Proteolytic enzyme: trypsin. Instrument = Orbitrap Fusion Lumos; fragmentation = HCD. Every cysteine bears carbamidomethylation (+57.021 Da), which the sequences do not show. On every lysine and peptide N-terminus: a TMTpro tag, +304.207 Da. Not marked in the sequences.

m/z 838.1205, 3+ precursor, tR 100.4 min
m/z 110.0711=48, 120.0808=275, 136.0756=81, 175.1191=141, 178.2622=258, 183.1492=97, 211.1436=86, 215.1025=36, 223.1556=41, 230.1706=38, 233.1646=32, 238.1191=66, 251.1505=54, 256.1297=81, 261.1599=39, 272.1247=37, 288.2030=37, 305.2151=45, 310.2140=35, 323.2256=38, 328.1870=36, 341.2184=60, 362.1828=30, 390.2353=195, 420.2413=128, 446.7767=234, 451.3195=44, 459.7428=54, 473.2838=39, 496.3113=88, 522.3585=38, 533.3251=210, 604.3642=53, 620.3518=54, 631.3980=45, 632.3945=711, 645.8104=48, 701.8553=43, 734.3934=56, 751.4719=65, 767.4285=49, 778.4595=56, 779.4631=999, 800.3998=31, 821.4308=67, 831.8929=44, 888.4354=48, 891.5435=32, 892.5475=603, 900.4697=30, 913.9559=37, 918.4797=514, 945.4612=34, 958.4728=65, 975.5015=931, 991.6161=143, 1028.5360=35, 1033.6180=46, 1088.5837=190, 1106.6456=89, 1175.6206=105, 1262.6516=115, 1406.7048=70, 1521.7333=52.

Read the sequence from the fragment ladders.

A neutral mass of 2511.340 Da follows from the precursor at m/z 838.1205 with charge 3+.

y series from the C-terminal end, starting value H2O + H+ (19.018):
y1 175.1191: +156.1013 = R
y2 288.2030: +113.0839 = L/I
y4 473.2838: +185.0808 = perhaps A + N, or G + Q (order unknown)
y5 620.3518: +147.0680 = F
y6 734.3934: +114.0416 = N
y7 821.4308: +87.0374 = S
y8 918.4797: +97.0489 = P
y9 975.5015: +57.0218 = G
y10 1088.5837: +113.0822 = L/I
y11 1175.6206: +87.0369 = S
y12 1262.6516: +87.0310 = S
y14 1406.7048: +144.0532 = perhaps G + S (order unknown)
y15 1521.7333: +115.0285 = D
MH+ - last y ion: 990.61 = a stretch that the mass alone does not identify

b ladder, read from the N-terminal end, beginning with a proton (1.007):
b1 420.2413: +419.2340 = D with the terminal +304.21
b2 533.3251: +113.0838 = L/I
b3 632.3945: +99.0694 = V
b4 779.4631: +147.0686 = F
b5 892.5475: +113.0844 = L/I
b6 991.6161: +99.0686 = V
b7 1106.6456: +115.0295 = D

That gives DLVFLVD(144.0532 Da)SSLGPSNF(185.0808 Da)LR; these steps do not settle the rest. L stands for leucine or isoleucine, which have the same mass.

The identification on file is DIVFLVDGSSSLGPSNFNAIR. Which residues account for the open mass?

GS accounts for the 144.0532 gap (calc. 144.053).
NA accounts for the 185.0808 gap (calc. 185.080).
Peptide mass: 2511.329 Da (calculated).

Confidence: 0.99
Matched peaks:
m/z 175.12: y(1)
m/z 288.20: y(2)
m/z 473.28: y(4)
m/z 620.35: y(5)
m/z 734.39: y(6)
m/z 821.43: y(7)
m/z 918.48: y(8)
m/z 459.74: y(8)^2
m/z 975.50: y(9)
m/z 1088.58: y(10)
m/z 1175.62: y(11)
m/z 1262.65: y(12)
m/z 1406.70: y(14)
m/z 1521.73: y(15)
m/z 420.24: b(1)
m/z 533.33: b(2)
m/z 632.39: b(3)
m/z 779.46: b(4)
m/z 892.55: b(5)
m/z 991.62: b(6)
m/z 1106.65: b(7)
m/z 900.47: y(8)-H2O
m/z 958.47: y(9)-NH3
m/z 751.47: a(4)
m/z 215.10: internal VD
m/z 233.16: internal FL-CO
m/z 261.16: internal FL
m/z 272.12: internal VDG
m/z 328.19: internal LVD
m/z 120.08: F immonium
m/z 305.22: whole tag